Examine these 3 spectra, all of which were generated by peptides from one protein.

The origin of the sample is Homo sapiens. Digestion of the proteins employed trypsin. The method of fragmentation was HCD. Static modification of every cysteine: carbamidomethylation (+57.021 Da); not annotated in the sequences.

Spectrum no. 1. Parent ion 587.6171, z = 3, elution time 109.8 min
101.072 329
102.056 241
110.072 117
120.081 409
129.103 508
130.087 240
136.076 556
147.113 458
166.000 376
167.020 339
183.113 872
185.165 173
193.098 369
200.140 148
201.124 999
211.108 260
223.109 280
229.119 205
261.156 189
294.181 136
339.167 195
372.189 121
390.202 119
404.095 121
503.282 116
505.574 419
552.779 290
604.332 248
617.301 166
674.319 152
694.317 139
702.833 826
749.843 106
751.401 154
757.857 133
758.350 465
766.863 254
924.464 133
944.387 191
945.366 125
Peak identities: 101.07 immonium Q, 102.06 a1, 120.08 immonium F, 129.10 y1-H2O, 130.09 y1-NH3, 136.08 immonium Y, 147.11 y1, 201.12 a2, 211.11 b2-H2O, 229.12 b2, 294.18 y2, 339.17 b3-H2O, 552.78 y9^2, 617.30 y10^2, 674.32 y11^2, 694.32 y12-NH3^2, 702.83 y12^2, 757.86 y13-H2O^2, 758.35 y13-NH3^2, 766.86 y13^2
Interpretation: EVQGNESEAFRGYFK
Confidence: almost certain

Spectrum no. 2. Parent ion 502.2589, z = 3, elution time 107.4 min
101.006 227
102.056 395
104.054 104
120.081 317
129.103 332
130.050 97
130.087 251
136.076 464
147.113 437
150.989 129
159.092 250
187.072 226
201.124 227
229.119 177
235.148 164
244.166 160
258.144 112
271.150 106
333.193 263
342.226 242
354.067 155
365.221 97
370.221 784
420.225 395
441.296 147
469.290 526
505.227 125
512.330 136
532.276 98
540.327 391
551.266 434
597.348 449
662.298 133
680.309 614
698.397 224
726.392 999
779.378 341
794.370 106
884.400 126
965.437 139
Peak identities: 102.06 immonium E, 104.05 immonium M, 129.10 y1-H2O, 130.09 y1-NH3, 147.11 y1, 159.09 immonium W, 187.07 internal-GE, 201.12 internal-EV-CO, 229.12 internal-EV, 235.15 b4^2, 271.15 b2, 333.19 y2, 342.23 a3, 370.22 b3, 420.23 y3, 441.30 a4, 469.29 b4, 512.33 a5, 540.33 b5, 551.27 y4, 597.35 b6, 662.30 y5-H2O, 680.31 y5, 698.40 a7, 726.39 b7, 779.38 y6, 965.44 y8
Interpretation: RNVVAGEVEMSWK
Confidence: almost certain

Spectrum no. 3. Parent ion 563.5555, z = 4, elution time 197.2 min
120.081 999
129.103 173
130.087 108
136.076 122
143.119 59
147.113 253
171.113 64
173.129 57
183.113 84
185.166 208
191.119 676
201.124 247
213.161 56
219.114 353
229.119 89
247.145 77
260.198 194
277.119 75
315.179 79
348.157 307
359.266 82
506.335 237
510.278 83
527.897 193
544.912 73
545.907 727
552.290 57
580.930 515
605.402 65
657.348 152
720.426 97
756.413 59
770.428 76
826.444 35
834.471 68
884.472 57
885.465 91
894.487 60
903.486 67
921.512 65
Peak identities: 120.08 immonium F, 129.10 y1-H2O, 130.09 y1-NH3, 147.11 y1, 185.17 internal-VL-CO, 191.12 a2, 201.12 internal-EV-CO, 213.16 internal-VL, 219.11 b2, 229.12 internal-EV, 247.15 internal-VF, 260.20 y2, 277.12 internal-FE, 348.16 b3, 359.27 y3, 506.34 y4, 510.28 internal-PARAN, 552.29 b10^2, 605.40 y5, 657.35 internal-PARANF, 720.43 y6, 834.47 y7, 894.49 y16-NH3^2, 903.49 y8-H2O, 921.51 y8
Interpretation: AFEVPARANFLNSNDVFVLK
Confidence: almost certain

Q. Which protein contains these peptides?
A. Villin-1 (VIL1, P09327).

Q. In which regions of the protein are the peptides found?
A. EVQGNESEAFRGYFK (98-112), RNVVAGEVEMSWK (146-158), AFEVPARANFLNSNDVFVLK (530-549).

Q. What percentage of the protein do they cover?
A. 48 of 827 residues covered (6%).